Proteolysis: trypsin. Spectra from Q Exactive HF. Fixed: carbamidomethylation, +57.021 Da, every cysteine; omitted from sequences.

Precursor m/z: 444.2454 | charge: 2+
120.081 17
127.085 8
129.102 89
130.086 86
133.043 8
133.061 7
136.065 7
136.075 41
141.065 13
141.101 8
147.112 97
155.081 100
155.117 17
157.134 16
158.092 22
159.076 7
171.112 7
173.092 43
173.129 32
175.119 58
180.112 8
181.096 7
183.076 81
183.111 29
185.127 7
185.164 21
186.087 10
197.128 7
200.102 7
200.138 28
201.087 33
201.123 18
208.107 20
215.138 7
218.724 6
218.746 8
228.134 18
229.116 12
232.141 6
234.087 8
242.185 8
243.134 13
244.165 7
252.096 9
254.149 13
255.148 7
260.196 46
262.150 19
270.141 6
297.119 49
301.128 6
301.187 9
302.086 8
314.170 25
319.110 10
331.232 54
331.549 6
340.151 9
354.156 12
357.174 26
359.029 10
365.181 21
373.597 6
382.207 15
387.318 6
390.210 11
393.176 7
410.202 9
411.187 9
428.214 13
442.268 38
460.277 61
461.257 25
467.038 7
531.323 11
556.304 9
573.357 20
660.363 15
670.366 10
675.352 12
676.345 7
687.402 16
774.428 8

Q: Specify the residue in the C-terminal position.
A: Lysine, written K.

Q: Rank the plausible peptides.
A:
- EANIEALK (0.99)

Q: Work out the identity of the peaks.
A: y(1)-H2O (129.102), y(1)-NH3 (130.086), y(1) (147.112), a(2) (173.092), b(2)-H2O (183.076), b(2) (201.087), y(2)-H2O (242.185), y(2) (260.196), b(3)-H2O (297.119), int(IEA) (314.170), y(3) (331.232), int(NIE) (357.174), b(4)-H2O (410.202), b(4)-NH3 (411.187), b(4) (428.214), y(4)-H2O (442.268), y(4) (460.277), y(5) (573.357), y(6)-NH3 (670.366), y(6) (687.402)

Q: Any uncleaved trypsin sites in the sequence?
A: None.

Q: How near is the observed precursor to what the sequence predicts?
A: Taking 444.2453 as the calculated m/z, the error equals +0.3 ppm.

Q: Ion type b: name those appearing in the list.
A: b2 and b4.